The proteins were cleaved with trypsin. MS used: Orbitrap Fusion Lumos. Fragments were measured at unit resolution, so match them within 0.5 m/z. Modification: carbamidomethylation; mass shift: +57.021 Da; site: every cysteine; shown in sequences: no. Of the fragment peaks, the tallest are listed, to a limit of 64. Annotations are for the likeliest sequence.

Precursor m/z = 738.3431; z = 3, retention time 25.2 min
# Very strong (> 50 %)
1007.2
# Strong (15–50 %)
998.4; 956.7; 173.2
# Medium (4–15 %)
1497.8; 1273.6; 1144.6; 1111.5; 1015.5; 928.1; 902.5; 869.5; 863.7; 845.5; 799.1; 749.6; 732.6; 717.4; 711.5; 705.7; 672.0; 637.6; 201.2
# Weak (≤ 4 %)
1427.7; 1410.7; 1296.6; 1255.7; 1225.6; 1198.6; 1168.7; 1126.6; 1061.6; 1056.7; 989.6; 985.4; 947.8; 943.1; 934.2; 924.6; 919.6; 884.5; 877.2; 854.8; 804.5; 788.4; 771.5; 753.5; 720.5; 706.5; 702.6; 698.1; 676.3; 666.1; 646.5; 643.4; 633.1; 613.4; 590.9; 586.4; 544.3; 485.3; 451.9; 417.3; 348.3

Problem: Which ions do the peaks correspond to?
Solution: y6 717.4, y7 788.4, y8 845.5, y9 902.5, y10 1015.5, y11 1144.6, y12 1273.6, y12++ 637.6, y13 1410.7, y14 1497.8, y14++ 749.6, y15++ 799.1, y17++ 928.1, y18++ 956.7, y19++ 1007.2, y20++ 1056.7, b2 201.2, b11 1198.6, y9-H2O 884.5, a2 173.2

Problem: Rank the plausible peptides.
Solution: {"TVTGEEVSHEELGGAM[Oxidation]THANK": "90%", "TVTGEEVSHEELGGAMTH[Oxidation]ANK": "5%"}
The fragments leave the site open.

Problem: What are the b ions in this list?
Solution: b2 and b11.